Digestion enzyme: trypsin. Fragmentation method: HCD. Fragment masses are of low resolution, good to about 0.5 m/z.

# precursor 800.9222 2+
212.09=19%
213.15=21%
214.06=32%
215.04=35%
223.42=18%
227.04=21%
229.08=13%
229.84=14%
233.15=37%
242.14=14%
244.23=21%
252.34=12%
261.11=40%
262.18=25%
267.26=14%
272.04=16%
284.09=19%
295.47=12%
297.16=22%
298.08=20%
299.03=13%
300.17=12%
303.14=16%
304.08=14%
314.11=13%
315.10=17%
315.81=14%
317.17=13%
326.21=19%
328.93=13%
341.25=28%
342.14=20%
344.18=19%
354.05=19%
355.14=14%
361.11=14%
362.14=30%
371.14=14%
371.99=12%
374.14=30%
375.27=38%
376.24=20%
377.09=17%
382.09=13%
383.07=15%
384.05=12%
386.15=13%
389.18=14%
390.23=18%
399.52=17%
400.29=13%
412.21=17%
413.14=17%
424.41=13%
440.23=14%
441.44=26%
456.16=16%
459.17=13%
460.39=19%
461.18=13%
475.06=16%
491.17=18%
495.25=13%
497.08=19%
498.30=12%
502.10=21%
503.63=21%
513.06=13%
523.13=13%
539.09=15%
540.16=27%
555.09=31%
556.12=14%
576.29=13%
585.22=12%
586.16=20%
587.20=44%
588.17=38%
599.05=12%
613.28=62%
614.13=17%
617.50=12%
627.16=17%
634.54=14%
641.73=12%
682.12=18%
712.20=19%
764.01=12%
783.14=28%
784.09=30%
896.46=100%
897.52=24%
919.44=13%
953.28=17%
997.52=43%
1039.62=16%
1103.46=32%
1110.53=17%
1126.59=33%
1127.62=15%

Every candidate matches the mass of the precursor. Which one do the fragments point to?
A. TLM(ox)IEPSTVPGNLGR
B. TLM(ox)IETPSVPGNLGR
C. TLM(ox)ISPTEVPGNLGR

Result: B, TLM(ox)IETPSVPGNLGR. Matches among the b and y ions: 8 for A, 10 for B and 8 for C.

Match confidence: 99%
Peak annotations:
  214.06 y2-H2O
  215.04 b2
  344.18 b3-H2O
  362.14 b3
  459.17 y4
  576.29 a5
  613.28 y6
  614.13 y6 isotope
  896.46 y9
  897.52 y9 isotope
  997.52 y10
  1126.59 y11
  1127.62 y11 isotope